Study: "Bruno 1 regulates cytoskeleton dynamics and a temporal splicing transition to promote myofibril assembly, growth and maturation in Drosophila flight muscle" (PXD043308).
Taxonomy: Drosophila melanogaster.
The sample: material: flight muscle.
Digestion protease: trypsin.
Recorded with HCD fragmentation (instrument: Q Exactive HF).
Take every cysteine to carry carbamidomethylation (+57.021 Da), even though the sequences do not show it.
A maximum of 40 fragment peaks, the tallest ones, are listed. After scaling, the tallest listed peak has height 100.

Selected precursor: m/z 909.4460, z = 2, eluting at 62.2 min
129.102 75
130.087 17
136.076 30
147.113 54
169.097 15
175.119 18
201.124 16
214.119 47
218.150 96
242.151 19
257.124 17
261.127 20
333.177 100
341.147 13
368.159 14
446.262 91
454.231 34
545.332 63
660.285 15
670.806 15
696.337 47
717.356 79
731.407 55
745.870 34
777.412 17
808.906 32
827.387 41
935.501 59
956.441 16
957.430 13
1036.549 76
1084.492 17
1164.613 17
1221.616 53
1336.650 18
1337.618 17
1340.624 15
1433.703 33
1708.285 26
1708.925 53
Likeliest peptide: VNNGPN(deam)GQTGFWVIDAK (confident)
Modified residues: deamidation on N6 | Elemental formula: C81H120N22O26 | Calculated monoisotopic mass: 1816.8744 Da | Matched intensity: 67% | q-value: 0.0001 | Protein match: Sterol carrier protein 2 (ScpX, Q9VJ43) | Location: 454-470 | Organism: Drosophila melanogaster | Precursor neutral mass: 1816.877 Da | Residues whose order the peaks leave open: V1-N2, G10-F11
Assigned peaks:
m/z 129.102: y1-H2O+
m/z 130.087: y1-NH3+
m/z 147.113: y1+
m/z 201.124: y2-NH3+
m/z 214.119: b2+
m/z 218.150: y2+
m/z 333.177: y3+
m/z 368.159: b4-NH3+
m/z 446.262: y4+
m/z 545.332: y5+
m/z 717.356: y13++
m/z 731.407: y6+
m/z 745.870: y14++
m/z 935.501: y8+
m/z 1036.549: y9+
m/z 1164.613: y10+
m/z 1221.616: y11+
m/z 1336.650: y12+
m/z 1433.703: y13+